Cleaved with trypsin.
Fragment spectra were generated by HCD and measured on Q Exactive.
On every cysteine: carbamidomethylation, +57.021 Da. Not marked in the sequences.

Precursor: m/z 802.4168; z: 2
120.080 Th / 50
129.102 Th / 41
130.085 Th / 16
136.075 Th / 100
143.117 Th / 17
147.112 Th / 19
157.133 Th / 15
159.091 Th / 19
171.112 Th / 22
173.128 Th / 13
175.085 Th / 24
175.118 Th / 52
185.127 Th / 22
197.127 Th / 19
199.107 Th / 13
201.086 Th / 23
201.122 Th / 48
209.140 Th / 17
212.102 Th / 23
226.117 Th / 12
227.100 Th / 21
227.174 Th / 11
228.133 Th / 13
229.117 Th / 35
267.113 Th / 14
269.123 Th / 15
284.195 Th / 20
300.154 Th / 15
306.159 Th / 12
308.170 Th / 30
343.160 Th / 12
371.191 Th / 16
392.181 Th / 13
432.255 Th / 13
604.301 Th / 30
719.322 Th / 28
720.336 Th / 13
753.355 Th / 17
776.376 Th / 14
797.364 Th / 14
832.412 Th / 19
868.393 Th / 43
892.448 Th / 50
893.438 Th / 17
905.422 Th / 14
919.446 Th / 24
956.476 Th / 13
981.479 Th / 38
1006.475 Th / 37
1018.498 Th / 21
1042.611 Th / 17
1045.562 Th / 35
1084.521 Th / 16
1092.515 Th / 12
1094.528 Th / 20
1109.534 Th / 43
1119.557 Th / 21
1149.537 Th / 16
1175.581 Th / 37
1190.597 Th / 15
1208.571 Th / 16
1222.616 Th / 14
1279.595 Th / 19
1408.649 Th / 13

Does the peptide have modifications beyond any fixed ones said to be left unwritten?
No modifications to list.

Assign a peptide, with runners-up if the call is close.
1) IGPNIQLAECYGLR, probability 99%

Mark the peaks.
imm. Y 136.075; a2 143.117; b2 171.112; y1 175.118; GPN internal 269.123; y6 797.364; y7 868.393; y8 981.479; y9-NH3 1092.515; y9 1109.534; y10 1222.616
Looks chimeric with: LAVEALSSLDGDLSGR [z=2] - b2 185.127; b3 284.195; y4 432.255; y6 604.301; y8 832.412; y9 919.446; y10 1006.475; y11 1119.557; y12 1190.597